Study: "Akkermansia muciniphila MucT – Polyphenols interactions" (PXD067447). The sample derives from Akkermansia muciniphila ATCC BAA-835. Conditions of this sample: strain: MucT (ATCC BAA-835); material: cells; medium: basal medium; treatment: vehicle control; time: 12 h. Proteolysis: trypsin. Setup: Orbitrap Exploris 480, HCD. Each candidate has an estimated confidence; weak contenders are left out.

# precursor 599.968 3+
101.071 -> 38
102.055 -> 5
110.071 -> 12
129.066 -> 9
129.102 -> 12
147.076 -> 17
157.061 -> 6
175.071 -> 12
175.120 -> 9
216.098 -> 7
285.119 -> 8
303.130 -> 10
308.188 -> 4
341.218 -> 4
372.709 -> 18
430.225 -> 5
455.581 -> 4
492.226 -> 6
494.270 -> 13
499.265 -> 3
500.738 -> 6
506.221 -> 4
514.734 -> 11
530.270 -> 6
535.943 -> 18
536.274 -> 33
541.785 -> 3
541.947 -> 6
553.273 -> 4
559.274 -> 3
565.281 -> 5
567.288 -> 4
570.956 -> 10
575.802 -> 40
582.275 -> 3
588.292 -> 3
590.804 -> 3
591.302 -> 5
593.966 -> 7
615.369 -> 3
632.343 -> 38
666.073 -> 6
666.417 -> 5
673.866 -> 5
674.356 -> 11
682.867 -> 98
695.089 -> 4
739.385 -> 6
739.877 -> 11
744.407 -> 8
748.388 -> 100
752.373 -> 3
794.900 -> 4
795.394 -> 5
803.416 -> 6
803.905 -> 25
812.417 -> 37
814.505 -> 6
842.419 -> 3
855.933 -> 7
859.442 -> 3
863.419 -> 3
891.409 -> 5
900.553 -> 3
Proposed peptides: {"SSQMTLYKDEQGRVR": "secure"}
PTMs: none
Theoretical neutral mass: 1796.8839 Da
Share of listed intensity explained: 74%
Bonds covered: 11 of 14
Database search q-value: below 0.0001
Organism: Akkermansia muciniphila
Neutral mass: 1796.882 Da
Assignments:
mz,ion
175.120,y1
615.369,y5
308.188,y5 2+
744.407,y6
372.709,y6 2+
859.442,y7
430.225,y7 2+
494.270,y8 2+
575.802,y9 2+
632.343,y10 2+
682.867,y11 2+
748.388,y12 2+
812.417,y13 2+
541.947,y13 3+
855.933,y14 2+
570.956,y14 3+
175.071,b2
303.130,b3
842.419,y7-NH3
567.288,y9-NH3 2+
673.866,y11-H2O 2+
674.356,y11-NH3 2+
739.385,y12-H2O 2+
739.877,y12-NH3 2+
803.416,y13-H2O 2+
803.905,y13-NH3 2+
157.061,b2-H2O
285.119,b3-H2O
147.076,a2
593.966,parent-H2O 3+
216.098,int(SQ)
101.071,imm(Q)
102.055,imm(E)